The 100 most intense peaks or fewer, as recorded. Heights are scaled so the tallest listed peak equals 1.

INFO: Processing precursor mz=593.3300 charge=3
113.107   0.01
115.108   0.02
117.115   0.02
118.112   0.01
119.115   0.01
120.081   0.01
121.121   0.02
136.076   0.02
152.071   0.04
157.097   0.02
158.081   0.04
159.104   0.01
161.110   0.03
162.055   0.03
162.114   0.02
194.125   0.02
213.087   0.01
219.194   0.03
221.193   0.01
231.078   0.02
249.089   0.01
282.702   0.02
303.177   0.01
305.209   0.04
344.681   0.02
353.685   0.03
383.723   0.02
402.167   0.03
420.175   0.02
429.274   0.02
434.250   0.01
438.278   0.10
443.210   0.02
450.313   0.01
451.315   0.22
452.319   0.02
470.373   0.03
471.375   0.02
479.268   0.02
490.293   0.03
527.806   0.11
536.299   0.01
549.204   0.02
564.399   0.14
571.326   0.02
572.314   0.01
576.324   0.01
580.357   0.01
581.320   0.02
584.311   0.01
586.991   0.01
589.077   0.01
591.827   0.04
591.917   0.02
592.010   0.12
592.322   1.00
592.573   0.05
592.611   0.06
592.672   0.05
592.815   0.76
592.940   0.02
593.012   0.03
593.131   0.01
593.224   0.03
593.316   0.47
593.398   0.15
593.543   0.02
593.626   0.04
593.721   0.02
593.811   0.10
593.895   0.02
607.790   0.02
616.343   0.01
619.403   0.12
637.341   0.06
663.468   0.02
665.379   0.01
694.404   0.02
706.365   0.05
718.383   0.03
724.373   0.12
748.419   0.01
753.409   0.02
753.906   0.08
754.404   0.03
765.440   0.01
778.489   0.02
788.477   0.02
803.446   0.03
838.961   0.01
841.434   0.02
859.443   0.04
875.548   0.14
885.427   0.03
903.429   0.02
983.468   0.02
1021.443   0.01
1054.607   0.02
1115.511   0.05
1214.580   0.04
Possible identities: unknown
Observed mass: 1776.968 Da

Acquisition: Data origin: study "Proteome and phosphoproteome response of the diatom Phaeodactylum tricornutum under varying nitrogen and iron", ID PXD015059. The biological source of the sample is Phaeodactylum tricornutum. Proteins were cut into peptides with trypsin. Note that the instrument was LTQ Orbitrap Velos.